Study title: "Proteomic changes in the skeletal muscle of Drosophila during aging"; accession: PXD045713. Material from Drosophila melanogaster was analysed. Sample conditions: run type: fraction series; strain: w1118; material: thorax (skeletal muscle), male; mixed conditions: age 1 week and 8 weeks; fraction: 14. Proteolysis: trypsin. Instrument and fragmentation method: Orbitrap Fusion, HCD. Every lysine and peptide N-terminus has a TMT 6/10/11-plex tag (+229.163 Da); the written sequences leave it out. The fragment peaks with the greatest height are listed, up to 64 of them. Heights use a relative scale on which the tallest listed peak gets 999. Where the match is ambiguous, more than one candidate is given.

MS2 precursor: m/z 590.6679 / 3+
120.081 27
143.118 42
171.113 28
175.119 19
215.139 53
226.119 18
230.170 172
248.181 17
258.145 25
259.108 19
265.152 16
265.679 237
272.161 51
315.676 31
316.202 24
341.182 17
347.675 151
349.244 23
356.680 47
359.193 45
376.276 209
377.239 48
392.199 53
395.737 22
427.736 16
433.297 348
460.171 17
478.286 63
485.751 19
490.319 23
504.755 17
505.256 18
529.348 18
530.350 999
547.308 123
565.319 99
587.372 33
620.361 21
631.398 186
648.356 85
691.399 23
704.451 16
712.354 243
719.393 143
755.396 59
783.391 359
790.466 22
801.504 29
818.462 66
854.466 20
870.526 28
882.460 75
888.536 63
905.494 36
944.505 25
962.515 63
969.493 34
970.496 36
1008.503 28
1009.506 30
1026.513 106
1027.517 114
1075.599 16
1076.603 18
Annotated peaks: y(1) 376.276; y(2) 433.297; y(3) 530.350; y(3)^2 265.679; y(4) 631.398; y(4)^2 316.202; y(6) 801.504; y(7) 888.536; b(1) 377.239; b(2) 478.286; b(3) 565.319; b(4) 712.354; b(5) 783.391; b(6) 882.460; b(7) 969.493; b(8) 1026.513; y(7)-H2O 870.526; b(3)-H2O 547.308; b(4)-CH4SO 648.356; b(5)-CH4SO 719.393; b(6)-CH4SO 818.462; b(7)-CH4SO 905.494; b(8)-CH4SO 962.515; b(8)-H2O 1008.503; b(9)-CH4SO 1075.599; a(1) 349.244; a(5) 755.396; a(6) 854.466; internal AV-CO 143.118; internal AV 171.113; internal LT 215.139; internal AVS 258.145; internal GLT 272.161; internal SGLT 359.193; F immonium 120.081; whole tag 230.170; b(7) isotope 970.496; b(8)-H2O isotope 1009.506; b(8) isotope 1027.517; b(9)-CH4SO isotope 1076.603
Peptide call: FTSM(ox)AVSGLTPGK 99%
Mods: oxidation on M4; Calculated mass: 1768.9799 Da; Error: +1.1 ppm; Bonds covered: 12 of 12; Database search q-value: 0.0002; Source protein: Bent, isoform F (bt, D1YSG0); Protein positions: 7891-7903; Organism: Drosophila melanogaster; Neutral mass: 1768.982 Da